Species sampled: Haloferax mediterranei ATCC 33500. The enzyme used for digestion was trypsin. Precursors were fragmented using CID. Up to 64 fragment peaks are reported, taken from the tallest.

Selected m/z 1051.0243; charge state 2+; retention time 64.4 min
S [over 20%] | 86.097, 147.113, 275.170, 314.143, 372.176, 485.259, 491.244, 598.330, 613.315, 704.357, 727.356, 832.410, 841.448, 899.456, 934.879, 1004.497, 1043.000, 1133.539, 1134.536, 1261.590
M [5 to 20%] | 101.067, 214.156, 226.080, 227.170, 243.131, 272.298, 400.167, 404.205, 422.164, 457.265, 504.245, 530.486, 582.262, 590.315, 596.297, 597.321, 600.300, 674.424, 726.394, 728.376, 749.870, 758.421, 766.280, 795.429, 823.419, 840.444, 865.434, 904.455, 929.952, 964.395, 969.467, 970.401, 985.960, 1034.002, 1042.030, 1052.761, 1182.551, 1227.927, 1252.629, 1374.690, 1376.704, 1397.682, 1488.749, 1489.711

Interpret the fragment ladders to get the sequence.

The precursor is at m/z 1051.0243, its charge is 2+, and its neutral mass is 2100.034 Da.

y series, read from the C-terminus, beginning at water plus a proton (19.018):
y1 147.113: +128.095 = K
y2 275.170: +128.057 = Q
y4 491.244: +216.074 = a gap that fits D + T, or E + S (order open)
y5 590.315: +99.071 = V
y6 704.357: +114.042 = N
y7 832.410: +128.053 = Q
y9 1004.497: +172.087 = a gap that fits A + T (order open)
y10 1133.539: +129.042 = E
y11 1261.590: +128.051 = Q
y12 1374.690: +113.100 = L/I
y13 1488.749: +114.059 = N
The last y ion falls 612.29 short of MH+, which corresponds to a stretch of undetermined residues

Stepping through the b ions from the N-terminus, beginning from a proton (1.007):
b2 243.131: +242.124 = a gap that fits E + L/I, or K + N (order open)
b3 372.176: +129.045 = E
b4 485.259: +113.083 = L/I
b5 613.315: +128.056 = Q
b6 727.356: +114.041 = N
b7 840.444: +113.088 = L/I
b(n) 1397.682: +557.238 = a stretch of undetermined residues

That gives [242.124 Da]ELQNLQE[172.087 Da]QNV[216.074 Da]QK; these steps do not settle the rest. L = Leu or Ile.

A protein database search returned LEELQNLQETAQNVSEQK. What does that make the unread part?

242.124 Da is LE, whose residues add up to 242.127.
172.087 Da is TA, whose residues add up to 172.085.
216.074 Da is SE, whose residues add up to 216.075.
Its calculated mass is 2100.033 Da, and the precursor gives 2100.034.

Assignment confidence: 99%
Peaks accounted for: imm(L/I) (86.097); y1+ (147.113); b2+ (243.131); y2+ (275.170); int(AQN) (314.143); b3+ (372.176); a4+ (457.265); b4+ (485.259); y4+ (491.244); y5+ (590.315); b5-NH3+ (596.297); b5+ (613.315); y6+ (704.357); b6+ (727.356); b7-NH3+ (823.419); y7+ (832.410); b7+ (840.444); y15++ (865.434); y16++ (929.952); y17-NH3++ (985.960); y9+ (1004.497); parent-H2O++ (1042.030); y10+ (1133.539); y10+ M+1 (1134.536); y11+ (1261.590); y12+ (1374.690); b12+ (1397.682); y13+ (1488.749)